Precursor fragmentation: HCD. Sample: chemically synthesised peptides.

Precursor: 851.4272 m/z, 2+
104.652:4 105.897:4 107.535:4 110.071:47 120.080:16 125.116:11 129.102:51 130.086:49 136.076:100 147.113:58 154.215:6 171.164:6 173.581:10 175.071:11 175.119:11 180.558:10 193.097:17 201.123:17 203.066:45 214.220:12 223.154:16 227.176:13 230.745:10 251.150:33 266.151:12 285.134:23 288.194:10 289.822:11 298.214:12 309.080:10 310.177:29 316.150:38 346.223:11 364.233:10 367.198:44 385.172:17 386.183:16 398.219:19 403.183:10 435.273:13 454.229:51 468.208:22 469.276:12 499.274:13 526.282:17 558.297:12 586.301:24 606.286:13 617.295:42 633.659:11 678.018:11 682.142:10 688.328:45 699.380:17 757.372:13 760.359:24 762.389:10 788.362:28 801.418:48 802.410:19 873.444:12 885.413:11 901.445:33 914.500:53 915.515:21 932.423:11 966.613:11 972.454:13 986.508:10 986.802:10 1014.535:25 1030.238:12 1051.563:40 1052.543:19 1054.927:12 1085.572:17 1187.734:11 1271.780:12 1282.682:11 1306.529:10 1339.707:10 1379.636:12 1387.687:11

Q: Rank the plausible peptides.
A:
#1 SDLSTFHLLAYSGYK [99%]

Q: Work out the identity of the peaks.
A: 110.071 is Imm-H, 120.080 is Imm-F, 129.102 is y1-H2O, 130.086 is y1-NH3, 136.076 is Imm-Y, 147.113 is y1, 175.071 is a2, 201.123 is LS internal, 203.066 is b2, 223.154 is HL-CO internal, 227.176 is LL internal, 251.150 is HL internal, 285.134 is FH internal, 298.214 is LLA internal, 310.177 is y2, 316.150 is b3, 364.233 is HLL internal, 367.198 is y3, 385.172 is b4-H2O, 386.183 is TFH internal, 398.219 is FHL internal, 403.183 is b4, 435.273 is HLLA internal, 454.229 is y4, 526.282 is y9++, 617.295 is y5, 688.328 is y6, 760.359 is a7, 788.362 is b7, 801.418 is y7, 873.444 is a8, 901.445 is b8, 914.500 is y8, 1014.535 is b9, 1051.563 is y9, 1085.572 is b10

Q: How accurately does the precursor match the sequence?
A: Error -0.7 ppm vs. calculated m/z 851.4278.